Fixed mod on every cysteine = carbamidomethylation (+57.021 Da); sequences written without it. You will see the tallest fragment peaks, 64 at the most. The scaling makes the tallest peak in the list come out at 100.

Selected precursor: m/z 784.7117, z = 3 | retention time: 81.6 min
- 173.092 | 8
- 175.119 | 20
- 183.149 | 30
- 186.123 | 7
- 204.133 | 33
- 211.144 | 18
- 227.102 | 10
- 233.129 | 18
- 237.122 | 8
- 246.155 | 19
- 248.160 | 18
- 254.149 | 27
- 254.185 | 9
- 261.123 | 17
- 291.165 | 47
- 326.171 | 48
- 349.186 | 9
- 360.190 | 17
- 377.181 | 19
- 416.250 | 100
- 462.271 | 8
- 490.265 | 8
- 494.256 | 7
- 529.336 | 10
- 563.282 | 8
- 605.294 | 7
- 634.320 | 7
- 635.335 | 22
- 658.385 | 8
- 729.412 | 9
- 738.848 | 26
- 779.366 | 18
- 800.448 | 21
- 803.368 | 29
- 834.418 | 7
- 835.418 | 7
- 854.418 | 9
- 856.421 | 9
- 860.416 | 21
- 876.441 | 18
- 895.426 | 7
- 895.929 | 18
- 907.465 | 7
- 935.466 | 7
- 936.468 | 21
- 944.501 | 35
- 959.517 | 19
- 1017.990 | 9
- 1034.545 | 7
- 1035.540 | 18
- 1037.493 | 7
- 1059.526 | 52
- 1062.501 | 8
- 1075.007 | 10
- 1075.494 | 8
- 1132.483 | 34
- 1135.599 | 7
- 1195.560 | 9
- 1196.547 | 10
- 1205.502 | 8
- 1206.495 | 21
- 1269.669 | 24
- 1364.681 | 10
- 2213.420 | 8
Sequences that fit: no confident match
Measured neutral mass: 2351.113 Da

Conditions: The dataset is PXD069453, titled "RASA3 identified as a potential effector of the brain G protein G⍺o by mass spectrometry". The sample was taken from Mus musculus. Peptides were produced with trypsin as the protease. Which instrument and fragmentation? Q Exactive Plus and HCD.